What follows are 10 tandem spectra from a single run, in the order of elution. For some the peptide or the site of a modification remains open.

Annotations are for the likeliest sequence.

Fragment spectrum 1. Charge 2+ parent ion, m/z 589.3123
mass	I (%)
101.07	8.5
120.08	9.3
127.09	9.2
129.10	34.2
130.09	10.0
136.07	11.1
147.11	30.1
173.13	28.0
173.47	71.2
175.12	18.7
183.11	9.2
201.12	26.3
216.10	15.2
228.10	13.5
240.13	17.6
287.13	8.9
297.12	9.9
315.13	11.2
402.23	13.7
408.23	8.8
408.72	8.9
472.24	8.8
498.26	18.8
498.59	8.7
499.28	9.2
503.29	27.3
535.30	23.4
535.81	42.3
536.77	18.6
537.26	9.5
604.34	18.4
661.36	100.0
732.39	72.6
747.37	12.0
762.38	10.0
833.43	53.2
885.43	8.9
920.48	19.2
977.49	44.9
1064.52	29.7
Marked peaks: 175.12 (y1 +R); 503.29 (y5); 604.34 (y6 +T); 661.36 (y7 +G); 732.39 (y8 +A); 833.43 (y9 +T); 920.48 (y10 +S); 977.49 (y11 +G); 1064.52 (y12 +S); 201.12 (b2 +LS); 183.11 (b2-18); 240.13 (b3-18); 173.13 (a2); 216.10 (internal GTG); 287.13 (internal AGTG)
Possible sequences:
1) LSGSTAGTGATVR (prob. 0.99)
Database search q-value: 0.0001

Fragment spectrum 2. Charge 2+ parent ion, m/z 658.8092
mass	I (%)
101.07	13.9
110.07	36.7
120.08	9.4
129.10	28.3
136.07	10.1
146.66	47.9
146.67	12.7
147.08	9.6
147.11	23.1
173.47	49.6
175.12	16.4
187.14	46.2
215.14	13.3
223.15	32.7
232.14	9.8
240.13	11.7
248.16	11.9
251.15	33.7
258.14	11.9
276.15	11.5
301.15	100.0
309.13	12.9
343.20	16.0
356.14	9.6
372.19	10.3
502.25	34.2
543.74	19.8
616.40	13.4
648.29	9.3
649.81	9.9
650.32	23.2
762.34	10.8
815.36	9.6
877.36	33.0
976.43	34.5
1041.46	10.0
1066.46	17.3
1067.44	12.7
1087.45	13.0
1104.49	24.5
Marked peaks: 147.11 (y1 +K); 276.15 (y2 +E); 502.25 (y4 +PE); 1066.46 (y9); 251.15 (b2 +HL); 815.36 (b7); 1041.46 (b9 +PE); 129.10 (y1-18); 258.14 (y2-18); 223.15 (a2); 649.81 (precursor-18^2); 356.14 (internal PEE); 110.07 (Imm-H); 120.08 (Imm-F)
Possible sequences:
1) HLNDSFTPEEK (prob. 0.90)
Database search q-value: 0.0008

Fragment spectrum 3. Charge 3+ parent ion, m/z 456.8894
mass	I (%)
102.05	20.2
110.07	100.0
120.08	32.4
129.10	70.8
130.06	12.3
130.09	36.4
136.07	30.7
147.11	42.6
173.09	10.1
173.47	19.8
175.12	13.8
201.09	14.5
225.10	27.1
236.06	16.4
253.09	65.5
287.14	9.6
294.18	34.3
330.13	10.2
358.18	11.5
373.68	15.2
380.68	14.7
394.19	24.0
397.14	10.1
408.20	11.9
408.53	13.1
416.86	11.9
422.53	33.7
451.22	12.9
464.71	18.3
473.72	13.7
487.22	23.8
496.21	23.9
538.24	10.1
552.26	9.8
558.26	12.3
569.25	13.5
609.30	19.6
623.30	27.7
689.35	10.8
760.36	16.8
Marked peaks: 147.11 (y1 +K); 294.18 (y2 +F); 552.26 (y4 +EE); 623.30 (y5 +A); 760.36 (y6 +H); 380.68 (y6^2); 253.09 (b2 +DH); 397.14 (b4 +SG); 496.21 (b5 +V); 609.30 (b6 +L); 373.68 (b7^2 +H); 473.72 (b9^2 +AE); 538.24 (b10^2 +E); 129.10 (y1-18); 130.09 (y1-17); 464.71 (b9-18^2); 225.10 (a2); 173.09 (internal AE-28); 201.09 (internal AE); 330.13 (internal AEE); 102.05 (Imm-E); 110.07 (Imm-H); 120.08 (Imm-F)
Possible sequences:
1) DHSGVLHAEEFK (prob. 0.99)
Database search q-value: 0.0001

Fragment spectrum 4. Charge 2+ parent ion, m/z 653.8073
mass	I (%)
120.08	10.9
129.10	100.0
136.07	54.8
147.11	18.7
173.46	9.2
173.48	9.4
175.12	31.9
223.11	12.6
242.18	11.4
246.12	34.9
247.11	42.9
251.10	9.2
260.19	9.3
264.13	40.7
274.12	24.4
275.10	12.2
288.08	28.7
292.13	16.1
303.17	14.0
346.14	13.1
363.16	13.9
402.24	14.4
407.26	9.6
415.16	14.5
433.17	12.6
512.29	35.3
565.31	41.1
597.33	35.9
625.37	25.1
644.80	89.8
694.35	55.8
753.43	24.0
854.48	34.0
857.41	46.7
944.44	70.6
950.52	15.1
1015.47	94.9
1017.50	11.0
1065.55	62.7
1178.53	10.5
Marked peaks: 175.12 (y1 +R); 303.17 (y2 +Q); 402.24 (y3 +V); 565.31 (y4 +Y); 694.35 (y5 +E); 857.41 (y6 +Y); 944.44 (y7 +S); 1015.47 (y8 +A); 1178.53 (y9 +Y); 292.13 (b2 +QY); 363.16 (b3 +A); 274.12 (b2-18); 275.10 (b2-17); 346.14 (b3-17); 433.17 (b4-17); 264.13 (a2); 644.80 (precursor-18^2); 223.11 (internal SY-28); 251.10 (internal SY); 136.07 (Imm-Y)
Possible sequences:
1) QYASYEYVQR (prob. 0.99)
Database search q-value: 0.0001

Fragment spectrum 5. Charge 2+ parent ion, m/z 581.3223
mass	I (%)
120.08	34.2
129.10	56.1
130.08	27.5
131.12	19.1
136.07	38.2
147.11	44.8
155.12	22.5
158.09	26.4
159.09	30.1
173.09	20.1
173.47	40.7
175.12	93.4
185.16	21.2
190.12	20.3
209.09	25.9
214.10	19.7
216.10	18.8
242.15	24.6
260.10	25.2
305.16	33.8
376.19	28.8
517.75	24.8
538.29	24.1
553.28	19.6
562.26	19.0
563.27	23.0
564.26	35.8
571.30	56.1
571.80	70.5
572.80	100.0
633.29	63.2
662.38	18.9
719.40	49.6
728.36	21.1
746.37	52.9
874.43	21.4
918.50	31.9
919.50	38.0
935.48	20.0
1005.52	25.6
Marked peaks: 175.12 (y1 +R); 1005.52 (y8); 562.26 (b4); 633.29 (b5 +A); 746.37 (b6 +I); 874.43 (b7 +Q); 158.09 (y1-17); 728.36 (b6-18); 572.80 (precursor-17^2); 120.08 (Imm-F)
Possible sequences:
1) RFEEAIQLR (prob. 0.99)
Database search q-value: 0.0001

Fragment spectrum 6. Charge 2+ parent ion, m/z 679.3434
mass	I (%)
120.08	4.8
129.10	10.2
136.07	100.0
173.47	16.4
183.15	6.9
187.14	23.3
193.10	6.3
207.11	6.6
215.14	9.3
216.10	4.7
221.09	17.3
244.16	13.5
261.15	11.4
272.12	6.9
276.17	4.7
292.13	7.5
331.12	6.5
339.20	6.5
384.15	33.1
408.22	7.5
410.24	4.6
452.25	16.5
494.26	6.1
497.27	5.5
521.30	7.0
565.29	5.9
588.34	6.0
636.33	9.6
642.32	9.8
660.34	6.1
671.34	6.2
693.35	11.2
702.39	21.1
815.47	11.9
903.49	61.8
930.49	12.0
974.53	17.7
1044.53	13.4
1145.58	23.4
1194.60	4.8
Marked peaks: 244.16 (y2 +PK); 494.26 (y4 +SY); 565.29 (y5 +A); 693.35 (y6 +Q); 903.49 (y8 +PI); 452.25 (y8^2); 974.53 (y9 +A); 1194.60 (y11 +GY); 221.09 (b2 +YG); 384.15 (b3 +Y); 129.10 (y1-18); 193.10 (a2); 292.13 (internal GYA); 339.20 (internal PIQ); 410.24 (internal APIQ); 497.27 (internal PIQAS); 136.07 (Imm-Y)
Possible sequences:
1) YGYAPIQASYPK (prob. 0.99)
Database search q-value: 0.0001

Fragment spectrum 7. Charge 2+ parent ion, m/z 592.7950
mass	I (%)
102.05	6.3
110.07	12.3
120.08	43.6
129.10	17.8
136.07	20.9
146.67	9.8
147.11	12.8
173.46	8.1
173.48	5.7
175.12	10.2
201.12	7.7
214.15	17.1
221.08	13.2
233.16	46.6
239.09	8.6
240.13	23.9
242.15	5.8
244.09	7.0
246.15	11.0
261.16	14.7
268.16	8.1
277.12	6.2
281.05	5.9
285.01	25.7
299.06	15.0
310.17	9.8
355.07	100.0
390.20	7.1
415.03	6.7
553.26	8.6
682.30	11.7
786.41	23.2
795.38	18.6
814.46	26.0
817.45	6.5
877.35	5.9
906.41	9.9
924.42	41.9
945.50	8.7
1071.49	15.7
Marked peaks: 147.11 (y1 +K); 310.17 (y2 +Y); 553.26 (y4 +NE); 682.30 (y5 +E); 795.38 (y6 +L); 924.42 (y7 +E); 1071.49 (y8 +F); 261.16 (b2 +LF); 390.20 (b3 +E); 129.10 (y1-18); 906.41 (y7-18); 233.16 (a2); 102.05 (Imm-E); 120.08 (Imm-F); 136.07 (Imm-Y)
Possible sequences:
1) LFELENEYK (prob. 0.99)
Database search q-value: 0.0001

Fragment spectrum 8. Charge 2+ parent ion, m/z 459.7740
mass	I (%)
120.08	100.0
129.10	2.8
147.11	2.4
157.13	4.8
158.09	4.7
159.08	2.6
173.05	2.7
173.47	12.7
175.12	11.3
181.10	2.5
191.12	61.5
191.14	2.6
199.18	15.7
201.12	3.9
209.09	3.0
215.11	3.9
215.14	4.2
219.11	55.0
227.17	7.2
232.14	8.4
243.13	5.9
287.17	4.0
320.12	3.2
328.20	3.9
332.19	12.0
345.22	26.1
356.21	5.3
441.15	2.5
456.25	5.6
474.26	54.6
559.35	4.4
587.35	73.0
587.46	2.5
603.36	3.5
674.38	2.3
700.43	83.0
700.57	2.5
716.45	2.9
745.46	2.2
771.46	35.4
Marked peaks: 175.12 (y1 +R); 232.14 (y2 +G); 345.22 (y3 +I); 474.26 (y4 +E); 587.35 (y5 +L); 700.43 (y6 +L); 771.46 (y7 +A); 219.11 (b2 +FA); 332.19 (b3 +L); 158.09 (y1-17); 215.11 (y2-17); 328.20 (y3-17); 456.25 (y4-18); 191.12 (a2); 199.18 (internal LL-28); 215.14 (internal LE-28); 227.17 (internal LL); 243.13 (internal LE); 356.21 (internal LLE); 120.08 (Imm-F)
Possible sequences:
1) FALLEIGR (prob. 0.99)
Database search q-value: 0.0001

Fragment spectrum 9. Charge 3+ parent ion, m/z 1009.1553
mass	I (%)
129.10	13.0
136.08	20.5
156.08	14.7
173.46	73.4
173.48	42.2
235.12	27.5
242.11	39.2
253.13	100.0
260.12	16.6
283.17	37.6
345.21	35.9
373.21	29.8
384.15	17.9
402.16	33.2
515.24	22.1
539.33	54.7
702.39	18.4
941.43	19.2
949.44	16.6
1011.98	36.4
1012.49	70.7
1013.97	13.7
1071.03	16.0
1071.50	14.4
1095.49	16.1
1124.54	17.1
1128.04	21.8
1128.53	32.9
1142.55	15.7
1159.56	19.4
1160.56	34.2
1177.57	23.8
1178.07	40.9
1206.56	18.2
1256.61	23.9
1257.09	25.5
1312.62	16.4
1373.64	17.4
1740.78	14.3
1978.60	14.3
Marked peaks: 539.33 (y5); 702.39 (y6 +Y); 1740.78 (y15); 1011.98 (y18^2 +PGK); 1206.56 (y21^2 +EM[Oxidation]I); 402.16 (b5); 515.24 (b6 +I); 384.15 (b5-18); 283.17 (internal PGK); 136.08 (Imm-Y); 1012.49 (y18^2+i)
Possible sequences:
1) SGDAAIVEM[Oxidation]IPGKPMC[Carbamidomethyl]VESFSTYPPLGR (prob. 0.90)
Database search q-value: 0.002

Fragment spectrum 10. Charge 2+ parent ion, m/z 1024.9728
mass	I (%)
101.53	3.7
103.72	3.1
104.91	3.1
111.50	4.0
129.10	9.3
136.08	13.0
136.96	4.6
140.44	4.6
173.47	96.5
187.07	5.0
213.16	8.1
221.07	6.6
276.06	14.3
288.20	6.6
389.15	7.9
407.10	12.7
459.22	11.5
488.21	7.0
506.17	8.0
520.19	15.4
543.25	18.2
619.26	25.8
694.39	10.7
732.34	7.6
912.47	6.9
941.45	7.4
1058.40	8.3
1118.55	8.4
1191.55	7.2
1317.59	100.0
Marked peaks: 1317.59 (y12); 213.16 (b2 +VL); 488.21 (b4 +C[Carbamidomethyl]D); 619.26 (b5 +M); 732.34 (b6 +I); 129.10 (y1-18); 389.15 (internal LC[Carbamidomethyl]D); 407.10 (internal C[Carbamidomethyl]DM); 520.19 (internal LC[Carbamidomethyl]DM)
Possible sequences:
1) VLC[Carbamidomethyl]DMIPC[Carbamidomethyl]GEEEVDAAIK (prob. 0.60)

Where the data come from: The analysed material came from Labeo rohita. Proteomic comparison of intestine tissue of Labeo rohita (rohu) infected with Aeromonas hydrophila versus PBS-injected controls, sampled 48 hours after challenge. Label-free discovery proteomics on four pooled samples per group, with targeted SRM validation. Sample details: material: intestine tissue; treatment: vehicle (PBS injection); time: 48 hours post infection. The protease here was trypsin. The instrument in this experiment was Orbitrap Fusion; ions were fragmented by HCD.